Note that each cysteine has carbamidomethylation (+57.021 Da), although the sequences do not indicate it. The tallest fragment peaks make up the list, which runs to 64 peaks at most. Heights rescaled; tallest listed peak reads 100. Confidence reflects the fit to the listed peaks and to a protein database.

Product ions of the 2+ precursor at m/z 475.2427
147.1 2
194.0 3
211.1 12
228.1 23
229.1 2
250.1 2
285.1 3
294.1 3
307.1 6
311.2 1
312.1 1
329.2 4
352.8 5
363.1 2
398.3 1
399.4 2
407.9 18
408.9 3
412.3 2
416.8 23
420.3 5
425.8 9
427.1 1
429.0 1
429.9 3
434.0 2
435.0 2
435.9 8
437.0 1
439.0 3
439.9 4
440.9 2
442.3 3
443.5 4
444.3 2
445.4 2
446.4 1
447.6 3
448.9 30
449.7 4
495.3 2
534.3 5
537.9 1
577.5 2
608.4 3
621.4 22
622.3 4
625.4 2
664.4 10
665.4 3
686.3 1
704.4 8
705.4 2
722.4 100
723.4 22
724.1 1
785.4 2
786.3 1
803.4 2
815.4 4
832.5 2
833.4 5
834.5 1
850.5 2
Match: VQTSNLCK (prob. 0.99)
Formula: C38H68N12O14S | Theoretical neutral mass: 948.4699 Da | Share of listed intensity explained: 62% | Bonds covered: 6 of 7 | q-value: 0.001
Fragment assignments:
ion	m/z
y6	722.4
y7-H2O++	416.8
b2	228.1
y6 iso1	723.4
y5	621.4
b2-NH3	211.1
y7++	425.8
y6-H2O	704.4
y2	307.1
y4	534.3
y7-NH3	833.4
y3	420.3
b3	329.2
y5 iso1	622.3
b7-H2O	785.4
y7-H2O	832.5
y7	850.5
y7-NH3 iso1	834.5

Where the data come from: The enzyme used for digestion was trypsin. The instrument was LTQ Orbitrap Velos, and the fragmentation method was CID. Fragment m/z values are accurate only to about 0.5.